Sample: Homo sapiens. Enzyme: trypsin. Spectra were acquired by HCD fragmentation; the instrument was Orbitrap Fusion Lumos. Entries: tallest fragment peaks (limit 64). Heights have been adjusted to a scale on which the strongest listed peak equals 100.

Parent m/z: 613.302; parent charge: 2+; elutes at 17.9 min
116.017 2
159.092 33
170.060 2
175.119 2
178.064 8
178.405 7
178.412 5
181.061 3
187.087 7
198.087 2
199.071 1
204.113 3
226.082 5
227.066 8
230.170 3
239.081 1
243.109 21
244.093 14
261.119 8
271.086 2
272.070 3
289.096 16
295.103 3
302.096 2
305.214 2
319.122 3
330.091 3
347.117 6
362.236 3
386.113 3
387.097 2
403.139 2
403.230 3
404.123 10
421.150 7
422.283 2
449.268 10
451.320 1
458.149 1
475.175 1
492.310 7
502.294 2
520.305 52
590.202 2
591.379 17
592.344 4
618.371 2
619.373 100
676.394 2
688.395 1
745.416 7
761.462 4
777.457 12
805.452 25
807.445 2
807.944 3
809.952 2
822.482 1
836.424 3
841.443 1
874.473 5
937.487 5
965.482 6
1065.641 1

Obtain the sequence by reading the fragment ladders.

The precursor has m/z 613.302 and charge 2+, which gives a neutral mass of 1224.589 Da.

b series, read from the N-terminus, starting from a proton (1.007):
b1 362.236: +361.229 = G with the terminal +304.21
b2 449.268: +87.032 = S
b3 520.305: +71.037 = A
b4 619.373: +99.068 = V
b5 805.452: +186.079 = W
b6 965.482: +160.030 = C(+57.02)
Last b ion to MH+ minus water: 242.10 = a gap consistent with N + Q

These steps get as far as (tmtpro)-GSAVWC(cam)[242.10], leaving the gaps open.

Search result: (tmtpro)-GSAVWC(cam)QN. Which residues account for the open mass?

242.10 Da is QN, whose residues add up to 242.102.
Calculated mass 1224.588 Da; observed 1224.589 Da.

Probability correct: 0.99
Explained peaks: 159.092 (immonium W), 243.109 (y2-H2O), 244.093 (y2-NH3), 261.119 (y2), 289.096 (internal C(cam)Q), 305.214 (intact tag), 319.122 (internal WC(cam)-CO), 347.117 (internal WC(cam)), 362.236 (b1), 403.139 (y3-H2O), 404.123 (y3-NH3), 421.150 (y3), 449.268 (b2), 475.175 (internal WC(cam)Q), 492.310 (a3), 502.294 (b3-H2O), 520.305 (b3), 590.202 (y4-NH3), 591.379 (a4), 619.373 (b4), 777.457 (a5), 805.452 (b5), 937.487 (a6), 965.482 (b6)